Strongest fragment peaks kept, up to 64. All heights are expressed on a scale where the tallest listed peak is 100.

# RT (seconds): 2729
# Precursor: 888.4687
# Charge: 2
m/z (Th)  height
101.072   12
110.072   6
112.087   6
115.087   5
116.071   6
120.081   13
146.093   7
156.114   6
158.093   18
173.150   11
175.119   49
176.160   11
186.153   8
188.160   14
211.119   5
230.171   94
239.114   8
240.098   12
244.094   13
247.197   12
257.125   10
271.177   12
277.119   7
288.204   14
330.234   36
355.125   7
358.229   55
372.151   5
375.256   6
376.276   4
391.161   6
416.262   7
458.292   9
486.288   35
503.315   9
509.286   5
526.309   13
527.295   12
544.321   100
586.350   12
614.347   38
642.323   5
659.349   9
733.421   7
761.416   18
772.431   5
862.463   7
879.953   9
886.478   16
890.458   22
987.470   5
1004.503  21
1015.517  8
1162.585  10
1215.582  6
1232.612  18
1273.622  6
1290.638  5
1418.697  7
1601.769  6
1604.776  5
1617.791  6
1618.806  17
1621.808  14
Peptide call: (+229.16)-QQQFENLDQQLR
Probability correct: 0.99
Chemical formula: C73[13C]4H123N22[15N]O25
Precursor mass error: +3.6 ppm
Bond coverage: 11 of 11
Protein match: Sorting nexin-2 (Snx2, Q9CWK8)
Observed mass: 1774.923 Da
Order not shown by the fragments: none
Marked peaks:
ion	m/z
immonium Q	101.072
immonium R-17	112.087
immonium F	120.081
y_1-17	158.093
y_1	175.119
cleaved tag	230.171
EN internal	244.094
QQ internal	257.125
y_2-17	271.177
FE internal	277.119
y_2	288.204
a_1	330.234
b_1	358.229
DQQ internal	372.151
FEN internal	391.161
y_3	416.262
a_2	458.292
b_2	486.288
y_4-18	526.309
y_4-17	527.295
y_4	544.321
a_3	586.350
b_3	614.347
y_5-17	642.323
y_5	659.349
a_4	733.421
b_4	761.416
y_6	772.431
a_5	862.463
parent-17^2	879.953
y_7	886.478
b_5	890.458
b_6-17	987.470
b_6	1004.503
y_8	1015.517
y_9	1162.585
b_8-17	1215.582
b_8	1232.612
y_10-17	1273.622
y_10	1290.638
y_11	1418.697

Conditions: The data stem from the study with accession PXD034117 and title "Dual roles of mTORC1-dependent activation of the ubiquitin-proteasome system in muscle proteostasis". The biological material was derived from Mus musculus. Proteolysis was carried out with trypsin. Spectrometer: Q Exactive HF.